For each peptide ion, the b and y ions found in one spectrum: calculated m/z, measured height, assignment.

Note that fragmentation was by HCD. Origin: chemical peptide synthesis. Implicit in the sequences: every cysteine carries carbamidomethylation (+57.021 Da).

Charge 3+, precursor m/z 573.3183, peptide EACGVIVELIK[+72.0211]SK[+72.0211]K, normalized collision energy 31
147.113	13	y1
201.087	2	b2
317.692	13	y4++
347.229	20	y2
374.234	21	y5++
418.139	4	b4
430.776	8	y6++
434.261	70	y3
517.208	1	b5
544.832	2	y8++
634.377	100	y4
729.360	1	b7
747.461	62	y5
858.403	1	b8
860.545	32	y6
989.588	29	y7
1088.656	9	y8
1201.740	2	y9

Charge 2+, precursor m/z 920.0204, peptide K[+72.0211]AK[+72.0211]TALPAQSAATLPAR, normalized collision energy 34
175.119	3	y1
272.160	7	b2
343.209	10	y3
456.293	3	y4
472.277	21	b3
541.801	1	y11++
557.341	4	y5
573.324	4	b4
598.343	1	y12++
628.378	3	y6
644.361	4	b5
699.415	2	y7
757.445	2	b6
786.447	4	y8
914.505	3	y9
985.543	3	y10
1082.595	100	y11
1195.679	18	y12
1266.716	17	y13
1367.764	20	y14
1567.880	6	y15
1638.917	2	y16

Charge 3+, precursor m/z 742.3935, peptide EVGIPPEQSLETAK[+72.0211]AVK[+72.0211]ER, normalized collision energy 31
175.119	27	y1
229.118	13	b2
286.140	35	b3
302.177	1	y4++
304.162	6	y2
337.695	2	y5++
399.224	16	b4
437.753	2	y6++
473.272	4	y7++
496.277	6	b5
504.278	26	y3
593.329	1	b6
603.346	18	y4
674.383	27	y5
688.375	1	y11++
722.372	2	b7
850.430	1	b8
861.451	1	b16++
865.452	3	y14++
874.499	14	y6
913.978	100	y15++
937.463	2	b9
945.536	7	y7
1046.584	9	y8
1050.547	2	b10
1175.627	11	y9
1179.589	2	b11
1288.711	4	y10
1375.743	1	y11
1622.827	1	b15
1729.897	1	y14

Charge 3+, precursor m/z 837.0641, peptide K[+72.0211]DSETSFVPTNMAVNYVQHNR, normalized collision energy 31
175.119	100	y1
289.162	25	y2
316.150	79	b2
327.178	8	y5++
403.182	51	b3
408.709	7	y6++
426.221	42	y3
465.731	11	y7++
515.265	3	y8++
532.225	26	b4
554.279	29	y4
616.304	4	y10++
653.348	29	y5
705.316	5	b12++
720.305	6	b6
772.375	86	y13++
816.411	35	y6
821.910	25	y14++
867.373	5	b7
930.454	56	y7
938.960	2	y16++
966.441	14	b8
978.456	3	b17++
1029.522	47	y8
1100.560	48	y9
1231.600	11	y10
1345.643	10	y11
1446.691	9	y12
1543.743	55	y13
1642.812	1	y14
1876.912	1	y16

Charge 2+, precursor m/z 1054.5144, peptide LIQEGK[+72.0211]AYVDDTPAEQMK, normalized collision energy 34
147.113	10	y1
227.175	16	b2
278.153	11	y2
355.234	21	b3
406.212	16	y3
484.277	7	b4
535.254	18	y4
606.292	7	y5
703.344	100	y6
703.346	100	b12++
804.392	36	y7
919.419	16	y8
1034.446	37	y9
1133.514	33	y10
1296.578	29	y11
1367.615	33	y12
1567.731	5	y13
1624.752	17	y14
1753.795	6	y15

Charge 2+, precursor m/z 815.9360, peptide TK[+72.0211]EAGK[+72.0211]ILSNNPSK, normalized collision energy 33
147.113	11	y1
234.145	9	y2
302.171	100	b2
331.198	48	y3
431.214	73	b3
445.241	25	y4
502.251	13	b4
559.272	23	b5
559.283	23	y5
646.315	57	y6
759.388	67	b6
759.400	67	y7
872.472	59	b7
872.484	59	y8
1072.589	16	b9
1072.600	16	y9
1129.621	52	y10
1200.658	57	y11
1329.701	63	y12

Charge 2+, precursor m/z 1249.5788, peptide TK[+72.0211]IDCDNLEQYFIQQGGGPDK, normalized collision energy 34
147.113	38	y1
302.171	100	b2
359.193	31	y3
415.255	31	b3
416.214	17	y4
530.257	63	y6
1046.526	31	y10
1337.648	24	y12

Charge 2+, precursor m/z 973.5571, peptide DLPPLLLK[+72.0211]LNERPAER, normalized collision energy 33
175.119	25	y1
229.118	4	b2
304.162	11	y2
326.171	3	b3
375.199	1	y3
423.224	2	b4
472.251	16	y4
536.308	2	b5
592.823	2	y9++
628.353	12	y5
649.392	3	b6
705.907	3	y11++
757.395	2	y6
762.476	2	b7
810.975	6	y13++
859.502	80	y14++
871.438	4	y7
916.044	100	y15++
962.592	3	b8
984.522	3	y8
1075.676	2	b9
1184.638	4	y9
1297.722	5	y10
1410.806	3	y11
1474.863	4	b12
1620.943	4	y13
1771.995	5	b15